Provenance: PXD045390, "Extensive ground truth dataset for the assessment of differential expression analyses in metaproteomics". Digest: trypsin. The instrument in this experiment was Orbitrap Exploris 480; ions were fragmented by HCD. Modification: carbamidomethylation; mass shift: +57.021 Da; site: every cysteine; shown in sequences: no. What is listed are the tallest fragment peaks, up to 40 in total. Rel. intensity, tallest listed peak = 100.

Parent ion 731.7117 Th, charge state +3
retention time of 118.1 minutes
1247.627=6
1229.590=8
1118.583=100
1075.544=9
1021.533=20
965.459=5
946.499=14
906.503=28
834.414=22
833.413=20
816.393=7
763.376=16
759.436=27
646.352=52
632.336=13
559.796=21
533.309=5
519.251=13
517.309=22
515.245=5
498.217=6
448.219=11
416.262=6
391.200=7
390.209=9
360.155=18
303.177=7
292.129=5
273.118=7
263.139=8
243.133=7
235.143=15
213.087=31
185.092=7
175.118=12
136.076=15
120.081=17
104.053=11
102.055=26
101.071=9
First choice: VYQGITGNLEPDFIETLQR, 50% / VYQGITGNIEPDFIETLQR, 50%
I/L variants: identical fragment masses.
Measured neutral mass: 2192.113 Da
Explained peaks for the first candidate: y1 +R (175.118), y2 +Q (303.177), y3 +L (416.262), y4 +T (517.309), y5 +E (646.352), y6 +I (759.436), y7 +F (906.503), y8 +D (1021.533), y9 +P (1118.583), y9++ (559.796), y10 +E (1247.627), b2 +VY (263.139), b3 +Q (391.200), b4 +G (448.219), b8 (833.413), b9 +L (946.499), b10 +E (1075.544), b8-NH3 (816.393), a2 (235.143), int PD-CO (185.092), int PD (213.087), int LE (243.133), int TGN (273.118), int YQ (292.129), int PDF (360.155), imm Q (101.071), imm E (102.055), imm F (120.081), imm Y (136.076)
Apparently also in the isolation window: MKDLNAADIEGAMAMIEGSAR (3+), giving y4 (390.209), y5 (519.251), y6 (632.336), y7 (763.376), y8 (834.414), y9 (965.459), b12 (1229.590)